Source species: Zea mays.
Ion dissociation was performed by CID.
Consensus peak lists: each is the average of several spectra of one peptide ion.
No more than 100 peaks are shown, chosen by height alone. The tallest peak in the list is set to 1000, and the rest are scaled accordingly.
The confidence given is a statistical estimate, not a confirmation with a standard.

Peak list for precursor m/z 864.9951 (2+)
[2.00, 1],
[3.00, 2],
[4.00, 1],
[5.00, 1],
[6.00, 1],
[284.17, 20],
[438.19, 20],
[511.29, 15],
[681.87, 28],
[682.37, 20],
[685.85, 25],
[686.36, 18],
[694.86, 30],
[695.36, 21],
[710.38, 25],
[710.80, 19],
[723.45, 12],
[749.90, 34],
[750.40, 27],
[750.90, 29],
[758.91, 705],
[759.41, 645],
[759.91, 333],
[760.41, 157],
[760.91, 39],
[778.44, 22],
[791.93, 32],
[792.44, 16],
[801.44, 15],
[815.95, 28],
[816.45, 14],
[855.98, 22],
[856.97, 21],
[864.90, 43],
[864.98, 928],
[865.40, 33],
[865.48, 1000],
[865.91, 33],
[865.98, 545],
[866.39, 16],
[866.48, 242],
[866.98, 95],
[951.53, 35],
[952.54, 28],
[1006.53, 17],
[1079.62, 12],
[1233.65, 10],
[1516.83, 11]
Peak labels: {"865.48": "prec++ isotope", "864.98": "prec++", "758.91": "y14++", "759.41": "y14++ isotope", "865.98": "prec++ 2nd isotope", "759.91": "y14++ 2nd isotope", "866.48": "prec++ 3rd isotope", "760.41": "y14++ 3rd isotope", "951.53": "y8", "749.90": "y14-H2O++", "791.93": "b15++", "750.90": "y14-H2O++ 2nd isotope", "681.87": "y12++", "952.54": "y8 isotope", "750.40": "y14-H2O++ isotope", "710.38": "y13++", "778.44": "b8", "855.98": "prec-H2O++", "284.17": "y2", "682.37": "y12++ isotope", "438.19": "PGPGE internal", "1006.53": "b10", "792.44": "b15++ isotope", "511.29": "y4", "723.45": "y6", "1079.62": "y9", "1516.83": "y14"}
Leading candidate: VIPGPGEKPMIVVQHK (very high)
Modifications: none
Calculated monoisotopic mass: 1727.9756 Da
Backbone bonds with an ion: 9 of 15
Order not shown by the fragments: V1-I2, P5-E7, P9-M10, I11-V12, V13-Q14